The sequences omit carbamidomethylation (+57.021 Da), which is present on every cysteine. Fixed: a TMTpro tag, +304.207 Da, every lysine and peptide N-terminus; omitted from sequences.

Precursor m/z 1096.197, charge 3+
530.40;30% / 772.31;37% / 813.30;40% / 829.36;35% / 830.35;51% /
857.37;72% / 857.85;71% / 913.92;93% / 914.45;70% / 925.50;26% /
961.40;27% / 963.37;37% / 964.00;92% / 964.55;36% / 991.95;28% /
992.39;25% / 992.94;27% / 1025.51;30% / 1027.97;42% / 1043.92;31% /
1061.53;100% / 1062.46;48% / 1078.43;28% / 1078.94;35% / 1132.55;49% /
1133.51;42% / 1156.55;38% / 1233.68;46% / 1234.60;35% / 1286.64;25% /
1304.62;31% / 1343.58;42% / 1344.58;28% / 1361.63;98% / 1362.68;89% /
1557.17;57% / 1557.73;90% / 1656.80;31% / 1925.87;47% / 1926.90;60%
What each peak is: [(530.40, "y4"), (1061.53, "y9"), (1132.55, "y10 +A"), (1233.68, "y11 +T"), (1304.62, "y12 +A"), (1361.63, "y13 +G"), (1025.51, "b7"), (1156.55, "b8 +M"), (1656.80, "b12"), (913.92, "b14 2+ +GL"), (1925.87, "b15 +V"), (963.37, "b15 2+"), (991.95, "b16 2+ +G"), (1027.97, "b17 2+ +A"), (1078.43, "b18 2+ +T"), (1343.58, "b23 2+"), (1557.17, "b27 2+"), (1286.64, "y12-H2O"), (1062.46, "y9 13C"), (1133.51, "y10 13C"), (1234.60, "y11 13C"), (1362.68, "y13 13C"), (1926.90, "b15 13C")]
Ranking:
* NTSSETTMEEELGLVGATADDTEAELIR (prob. 0.90)
PTMs: only the fixed ones; Theoretical neutral mass: 3285.5731 Da; Share of listed intensity explained: 59%; Bonds covered: 12 of 27; From protein: Condensin complex subunit 1 (NCAPD2, Q15021); Organism: Homo sapiens; Residues the ladder does not order: N1-T7, E9-L12, G13-L14, D20-E23, E25-I27

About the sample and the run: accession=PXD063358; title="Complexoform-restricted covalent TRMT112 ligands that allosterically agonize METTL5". The sample originates from Homo sapiens. Sample details: strain: Ramos; material: cells; extract: streptavidin enrichment of probe-labelled proteins (protein-directed ABPP); method: TMT multiplex, MS3, Orbitrap; multiplexed conditions: DMSO or competitors FWG-1A, FWG-1B, FWG-2A, FWG-2B (50 µM, 3 h) followed by alkyne probes FWG-3A, FWG-3B, FWG-4A, FWG-4B (10 µM, 1 h); fraction: 03. Digestion: trypsin. Fragmented using CID. Low-resolution MS/MS; allow 0.5 m/z on fragment masses.